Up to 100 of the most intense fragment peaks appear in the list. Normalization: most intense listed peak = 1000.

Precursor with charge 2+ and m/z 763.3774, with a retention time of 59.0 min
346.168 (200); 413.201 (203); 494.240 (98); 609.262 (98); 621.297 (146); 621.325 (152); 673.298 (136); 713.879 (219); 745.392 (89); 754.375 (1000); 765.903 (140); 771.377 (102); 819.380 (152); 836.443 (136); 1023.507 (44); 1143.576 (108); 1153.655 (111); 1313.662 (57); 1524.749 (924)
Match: QFVEWVKDSTMR
Posterior probability: 90%
PTMs: none; Monoisotopic mass: 1524.7395 Da; Explained intensity: 38%; Backbone bonds with an ion: 3 of 11; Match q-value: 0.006; Observed mass: 1524.740 Da; Order not fixed by the main ion series: Q1-W5, V6-K7, S9-R12
Ions assigned: [(754.375, "parent-H2O 2+"), (673.298, "b(5)-NH3"), (836.443, "y(7)"), (771.377, "b(6)-H2O"), (494.240, "y(4)"), (609.262, "y(5)")]

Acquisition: Sample source (organism): Flavobacterium johnsoniae. Experimental condition: medium: CYE medium. Peptides were produced with trypsin as the protease. These spectra were measured on timsTOF Pro.